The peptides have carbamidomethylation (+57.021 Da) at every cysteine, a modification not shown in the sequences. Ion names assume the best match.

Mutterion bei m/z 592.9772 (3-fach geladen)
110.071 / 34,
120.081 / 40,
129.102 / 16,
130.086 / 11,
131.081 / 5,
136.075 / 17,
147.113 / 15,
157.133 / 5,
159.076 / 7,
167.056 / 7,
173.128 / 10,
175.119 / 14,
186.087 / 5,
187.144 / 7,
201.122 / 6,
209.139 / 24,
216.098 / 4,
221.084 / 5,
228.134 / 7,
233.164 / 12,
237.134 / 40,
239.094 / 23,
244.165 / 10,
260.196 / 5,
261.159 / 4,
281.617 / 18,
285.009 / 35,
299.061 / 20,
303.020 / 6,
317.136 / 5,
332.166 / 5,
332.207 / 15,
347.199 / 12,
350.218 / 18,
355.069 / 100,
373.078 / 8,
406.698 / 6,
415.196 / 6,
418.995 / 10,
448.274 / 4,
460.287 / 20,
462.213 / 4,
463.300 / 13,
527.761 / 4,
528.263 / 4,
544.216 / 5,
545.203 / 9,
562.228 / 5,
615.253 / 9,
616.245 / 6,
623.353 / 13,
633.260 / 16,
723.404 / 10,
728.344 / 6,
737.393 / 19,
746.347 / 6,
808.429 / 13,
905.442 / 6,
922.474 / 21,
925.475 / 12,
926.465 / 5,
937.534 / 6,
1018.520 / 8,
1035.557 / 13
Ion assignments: imm H = 110.071, imm F = 120.081, y1-H2O = 129.102, y1-NH3 = 130.086, a2 = 131.081, y1 = 147.113, b2 = 159.076, y2 = 260.196, y4 = 448.274, b8-H2O 2+ = 462.213, b9 2+ = 527.761, b9 2+ iso1 = 528.263, y6 = 723.404, y8 = 937.534
Peptide call: TGFHM[+15.9949]LHTLFQTSLK
Est. probability: 0.90
Chemical formula: C81H125N21O22S; Calculated monoisotopic mass: 1775.9029 Da; Precursor error: +3.9 ppm; Matched intensity: 20%; Bonds covered: 6 of 14; Precursor neutral mass: 1775.910 Da; Residues whose order the peaks leave open: T1-G2, F3-H7, T8-L9, F10-Q11, T12-S13

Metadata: Cleavage enzyme: trypsin. Peptides were fragmented with HCD and the spectra were recorded on Q Exactive.